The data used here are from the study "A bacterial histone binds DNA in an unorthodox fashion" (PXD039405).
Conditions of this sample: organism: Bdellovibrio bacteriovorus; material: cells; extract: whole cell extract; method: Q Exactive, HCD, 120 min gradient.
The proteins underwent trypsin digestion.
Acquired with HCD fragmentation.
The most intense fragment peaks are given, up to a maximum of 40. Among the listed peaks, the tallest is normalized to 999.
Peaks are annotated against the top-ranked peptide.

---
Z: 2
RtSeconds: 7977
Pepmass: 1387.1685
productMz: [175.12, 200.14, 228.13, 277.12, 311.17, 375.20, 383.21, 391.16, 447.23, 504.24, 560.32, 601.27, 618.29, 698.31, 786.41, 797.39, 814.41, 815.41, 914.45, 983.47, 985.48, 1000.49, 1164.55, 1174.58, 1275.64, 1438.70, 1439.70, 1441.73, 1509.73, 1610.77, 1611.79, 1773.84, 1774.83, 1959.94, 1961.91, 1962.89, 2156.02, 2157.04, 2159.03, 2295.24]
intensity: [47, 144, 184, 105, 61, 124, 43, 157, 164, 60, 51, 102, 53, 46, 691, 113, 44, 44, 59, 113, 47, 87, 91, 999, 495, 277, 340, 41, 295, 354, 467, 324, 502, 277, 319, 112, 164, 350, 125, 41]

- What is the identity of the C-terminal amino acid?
  R, arginine.

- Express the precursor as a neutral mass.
  In daltons, 2772.322, from (m/z − 1.00728) × 2.

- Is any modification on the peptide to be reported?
  The answer is no.

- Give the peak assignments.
  175.12 y1+ +R, 447.23 y4+ +SQG, 560.32 y5+ +I, 786.41 y7+ +PE, 914.45 y8+ +Q, 1174.58 y10+ +PY, 1275.64 y11+ +T, 1438.70 y12+ +Y, 1509.73 y13+ +A, 1610.77 y14+ +T, 1773.84 y15+ +Y, 1959.94 y16+ +W, 2156.02 y18+ +PV, 228.13 b2+ +NI, 375.20 b3+ +F, 504.24 b4+ +E, 618.29 b5+ +N, 814.41 b7+ +PV, 1000.49 b8+ +W, 601.27 b5-NH3+, 698.31 b6-NH3+, 797.39 b7-NH3+, 983.47 b8-NH3+, 200.14 a2+, 277.12 FE internal, 311.17 NPV internal, 383.21 PVW internal, 391.16 FEN internal, 815.41 b7+ isotope, 1439.70 y12+ isotope, 1611.79 y14+ isotope, 1774.83 y15+ isotope, 2157.04 y18+ isotope

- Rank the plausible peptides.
  NIFENPVWYTAYTPYQPEISQGR
Conf.: 0.99
Alternatives: none in contention